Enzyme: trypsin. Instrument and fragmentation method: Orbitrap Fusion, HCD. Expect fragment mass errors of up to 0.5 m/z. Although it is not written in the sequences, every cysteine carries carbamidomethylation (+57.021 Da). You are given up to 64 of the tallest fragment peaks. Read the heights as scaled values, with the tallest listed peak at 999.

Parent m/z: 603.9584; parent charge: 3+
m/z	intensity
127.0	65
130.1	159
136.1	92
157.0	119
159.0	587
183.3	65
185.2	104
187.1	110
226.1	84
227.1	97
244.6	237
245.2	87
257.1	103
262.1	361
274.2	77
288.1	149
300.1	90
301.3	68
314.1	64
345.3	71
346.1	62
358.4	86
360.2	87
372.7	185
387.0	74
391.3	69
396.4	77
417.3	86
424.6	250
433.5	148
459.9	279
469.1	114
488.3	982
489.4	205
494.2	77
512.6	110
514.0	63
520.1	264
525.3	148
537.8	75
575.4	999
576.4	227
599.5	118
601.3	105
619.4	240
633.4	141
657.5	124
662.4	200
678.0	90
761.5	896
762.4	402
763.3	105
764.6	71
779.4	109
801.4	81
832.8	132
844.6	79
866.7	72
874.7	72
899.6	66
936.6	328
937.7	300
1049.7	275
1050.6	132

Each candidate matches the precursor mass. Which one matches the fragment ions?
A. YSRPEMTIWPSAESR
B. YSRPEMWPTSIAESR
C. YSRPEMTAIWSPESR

YSRPEMTAIWSPESR (C).

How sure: firm, 99%
Labelled peaks: 575.4 y5, 488.3 y4, 761.5 y6, 159.0 immonium W, 762.4 y6 isotope, 262.1 y2, 936.6 b8, 459.9 b8-H2O++, 1049.7 b9, 576.4 y5 isotope, 489.4 y4 isotope, 525.3 b9++, 433.5 b7++, 633.4 b5, 1050.6 b9 isotope, 469.1 b8++, 136.1 immonium Y, 874.7 y7, 764.6 b6, 391.3 y3